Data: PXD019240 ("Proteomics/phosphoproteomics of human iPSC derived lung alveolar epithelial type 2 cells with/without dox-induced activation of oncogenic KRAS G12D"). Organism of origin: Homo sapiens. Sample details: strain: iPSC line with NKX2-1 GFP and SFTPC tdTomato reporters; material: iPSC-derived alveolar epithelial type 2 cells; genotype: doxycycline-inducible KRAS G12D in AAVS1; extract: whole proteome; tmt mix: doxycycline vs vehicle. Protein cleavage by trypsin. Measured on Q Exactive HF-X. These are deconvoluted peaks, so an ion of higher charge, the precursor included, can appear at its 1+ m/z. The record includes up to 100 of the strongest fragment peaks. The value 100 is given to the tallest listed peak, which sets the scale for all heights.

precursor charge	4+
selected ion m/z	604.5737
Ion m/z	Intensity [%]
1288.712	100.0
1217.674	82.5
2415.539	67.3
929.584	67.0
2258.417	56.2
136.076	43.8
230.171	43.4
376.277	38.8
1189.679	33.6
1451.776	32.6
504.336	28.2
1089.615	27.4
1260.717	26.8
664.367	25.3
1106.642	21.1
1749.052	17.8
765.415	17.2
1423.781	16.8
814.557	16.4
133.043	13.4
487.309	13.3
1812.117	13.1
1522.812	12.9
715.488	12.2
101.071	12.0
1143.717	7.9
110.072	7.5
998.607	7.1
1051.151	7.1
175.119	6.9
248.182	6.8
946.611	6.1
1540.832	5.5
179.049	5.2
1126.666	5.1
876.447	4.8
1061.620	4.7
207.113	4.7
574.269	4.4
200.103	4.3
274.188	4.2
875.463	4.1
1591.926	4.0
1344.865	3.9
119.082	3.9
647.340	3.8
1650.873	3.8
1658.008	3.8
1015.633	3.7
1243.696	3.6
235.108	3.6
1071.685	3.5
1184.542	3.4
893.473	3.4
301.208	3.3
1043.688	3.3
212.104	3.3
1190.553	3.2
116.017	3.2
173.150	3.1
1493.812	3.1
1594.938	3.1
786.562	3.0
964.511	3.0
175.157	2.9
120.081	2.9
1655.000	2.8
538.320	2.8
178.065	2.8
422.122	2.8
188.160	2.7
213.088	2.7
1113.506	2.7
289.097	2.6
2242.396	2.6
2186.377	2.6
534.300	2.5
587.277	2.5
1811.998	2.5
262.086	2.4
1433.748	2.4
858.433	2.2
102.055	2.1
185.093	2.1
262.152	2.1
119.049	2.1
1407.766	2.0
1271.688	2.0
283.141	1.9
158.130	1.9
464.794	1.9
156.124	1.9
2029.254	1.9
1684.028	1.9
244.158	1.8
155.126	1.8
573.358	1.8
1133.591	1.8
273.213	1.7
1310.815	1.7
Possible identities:
1. (tmt)-AGK(tmt)VDC(cam)QAYAQTC(cam)QK(tmt): very strong
Chemical formula: C94[13C]12H174N25[15N]3O31S2 | Calculated monoisotopic mass: 2414.2655 Da | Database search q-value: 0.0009 | Source protein: DnaJ homolog subfamily C member 10 (DNAJC10, Q8IXB1) | Measured neutral mass: 2414.266 Da | Stretches of unproven order: G2-K3
Fragment assignments: 101.071 = imm. Q | 133.043 = imm. C(cam) | 136.076 = imm. Y | 200.103 = internal-QA | 207.113 = internal-AY-CO | 230.171 = whole tag | 235.108 = internal-AY | 244.158 = y2-NH3^2 | 262.086 = internal-TC(cam) | 273.213 = a1 | 289.097 = internal-C(cam)Q | 301.208 = b1 | 376.277 = y1 | 487.309 = y2-NH3 | 504.336 = y2 | 647.340 = y3-NH3 | 664.367 = y3 | 715.488 = b3 | 765.415 = y4 | 786.562 = a4 | 814.557 = b4 | 875.463 = y5-H2O | 893.473 = y5 | 929.584 = b5 | 964.511 = y6 | 1061.620 = a6 | 1089.615 = b6 | 1189.679 = a7 | 1217.674 = b7 | 1260.717 = a8 | 1271.688 = b8-NH3 | 1288.712 = b8 | 1423.781 = a9 | 1451.776 = b9 | 1522.812 = b10 | 1650.873 = b11